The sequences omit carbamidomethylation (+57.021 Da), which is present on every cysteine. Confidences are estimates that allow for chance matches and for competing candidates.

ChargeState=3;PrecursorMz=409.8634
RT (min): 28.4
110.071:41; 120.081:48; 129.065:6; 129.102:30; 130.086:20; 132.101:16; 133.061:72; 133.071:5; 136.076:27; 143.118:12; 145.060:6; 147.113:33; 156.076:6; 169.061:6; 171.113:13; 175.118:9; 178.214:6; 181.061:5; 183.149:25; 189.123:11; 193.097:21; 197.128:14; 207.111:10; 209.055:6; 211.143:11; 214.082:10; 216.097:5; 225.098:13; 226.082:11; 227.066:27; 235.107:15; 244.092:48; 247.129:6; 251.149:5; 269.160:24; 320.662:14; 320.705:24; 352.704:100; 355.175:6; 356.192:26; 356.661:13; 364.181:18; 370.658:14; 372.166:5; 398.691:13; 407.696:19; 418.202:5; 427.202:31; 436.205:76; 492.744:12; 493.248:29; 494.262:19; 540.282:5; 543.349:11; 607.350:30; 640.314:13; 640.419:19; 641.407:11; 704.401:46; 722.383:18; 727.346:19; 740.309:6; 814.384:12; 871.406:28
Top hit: NELGSSFHSHL
Chance of being right: 85%
Alternative assignments: DQLGSSFHSHL (prob. 5%)
Mass error: +0.3 ppm; Bond coverage: 9 of 10; Order not fixed by the main ion series: N1-E2
Fragment ions, taking the likeliest candidate: 110.071: imm H, 120.081: imm F, 132.101: y1, 143.118: int(LG-CO), 145.060: int(GS), 171.113: int(LG), 207.111: int(SF-CO), 216.097: a2, 225.098: int(HS), 226.082: b2-H2O, 227.066: b2-NH3, 235.107: int(SF), 244.092: b2, 247.129: y4(2+), 251.149: y2-H2O, 269.160: y2, 320.662: y5(2+), 355.175: y6-H2O(2+), 356.192: y3, 364.181: y6(2+), 372.166: int(SFH), 398.691: y7-H2O(2+), 407.696: y7(2+), 427.202: y8-H2O(2+), 436.205: y8(2+), 492.744: y9(2+), 493.248: y4, 640.314: y5, 727.346: y6, 814.384: y7, 871.406: y8

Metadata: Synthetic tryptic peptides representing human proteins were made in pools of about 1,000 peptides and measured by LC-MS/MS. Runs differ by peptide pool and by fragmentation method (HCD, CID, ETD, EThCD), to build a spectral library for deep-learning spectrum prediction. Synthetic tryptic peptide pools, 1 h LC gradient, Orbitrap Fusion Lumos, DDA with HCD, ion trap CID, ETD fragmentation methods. For these spectra the fragmentation method was HCD. Material: synthetic peptides.